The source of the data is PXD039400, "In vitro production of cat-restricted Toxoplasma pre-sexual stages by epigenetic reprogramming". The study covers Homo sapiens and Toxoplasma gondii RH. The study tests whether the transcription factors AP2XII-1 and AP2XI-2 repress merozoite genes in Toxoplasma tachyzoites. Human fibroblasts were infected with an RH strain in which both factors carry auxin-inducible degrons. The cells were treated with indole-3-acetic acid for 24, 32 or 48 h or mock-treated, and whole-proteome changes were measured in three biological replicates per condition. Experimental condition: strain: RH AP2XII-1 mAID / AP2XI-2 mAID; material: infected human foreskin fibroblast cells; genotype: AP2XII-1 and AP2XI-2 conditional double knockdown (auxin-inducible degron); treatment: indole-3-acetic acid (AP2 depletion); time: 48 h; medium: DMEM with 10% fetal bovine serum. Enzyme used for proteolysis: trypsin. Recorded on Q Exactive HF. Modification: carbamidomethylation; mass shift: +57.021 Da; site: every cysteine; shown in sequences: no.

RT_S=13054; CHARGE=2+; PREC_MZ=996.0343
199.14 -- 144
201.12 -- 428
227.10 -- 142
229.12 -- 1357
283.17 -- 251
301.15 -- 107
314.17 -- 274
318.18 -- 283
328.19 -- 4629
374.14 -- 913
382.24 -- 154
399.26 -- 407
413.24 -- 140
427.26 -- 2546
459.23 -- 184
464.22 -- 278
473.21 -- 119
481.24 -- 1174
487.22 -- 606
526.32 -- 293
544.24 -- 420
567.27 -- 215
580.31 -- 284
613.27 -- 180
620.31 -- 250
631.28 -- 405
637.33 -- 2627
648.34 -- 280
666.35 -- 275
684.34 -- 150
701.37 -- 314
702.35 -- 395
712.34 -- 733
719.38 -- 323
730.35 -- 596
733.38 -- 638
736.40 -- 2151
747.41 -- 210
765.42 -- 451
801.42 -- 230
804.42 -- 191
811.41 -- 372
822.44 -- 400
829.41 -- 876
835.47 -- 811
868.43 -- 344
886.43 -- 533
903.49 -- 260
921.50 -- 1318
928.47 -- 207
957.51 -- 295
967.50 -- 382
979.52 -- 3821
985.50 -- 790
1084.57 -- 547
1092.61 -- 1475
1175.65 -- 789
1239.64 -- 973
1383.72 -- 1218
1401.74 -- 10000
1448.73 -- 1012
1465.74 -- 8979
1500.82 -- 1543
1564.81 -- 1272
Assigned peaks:
y3 +NGK	318.18
y4 +Y	481.24
y5 +V	580.31
y6 +G	637.33
y7 +V	736.40
y8 +V	835.47
y10 +GS	979.52
y11 +I	1092.61
y12 +M[+15.9949]	1239.64
y14 +PE	1465.74
y14^2	733.38
y15 +V	1564.81
b2 +DL	229.12
b3 +V	328.19
b4 +V	427.26
b5 +V	526.32
y3-NH3	301.15
y4-NH3	464.22
y7-NH3	719.38
y12-CH4SO	1175.65
y14-CH4SO	1401.74
y14-CH4SO^2	701.37
y15-CH4SO	1500.82
a2	201.12
a4	399.26
int VV	199.14
int PE	227.10
int PEM[+15.9949]	374.14
int VPEM[+15.9949]	473.21
int PEM[+15.9949]I	487.22
int PEM[+15.9949]IG	544.24
int PEM[+15.9949]IGS	631.28
Candidate peptides:
  DLVVVPEM[+15.9949]IGSVVGVYNGK (99%)
Modifications: oxidation on M8
Mass error: +4.8 ppm
Intensity explained: 79%
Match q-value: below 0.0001
From protein: 40S ribosomal protein S15, putative (BN1205_034990, B9PSN8)
Organism: Toxoplasma gondii
Observed mass: 1990.054 Da
Stretches of unproven order: D1-L2, P6-E7, G10-S11, N17-K19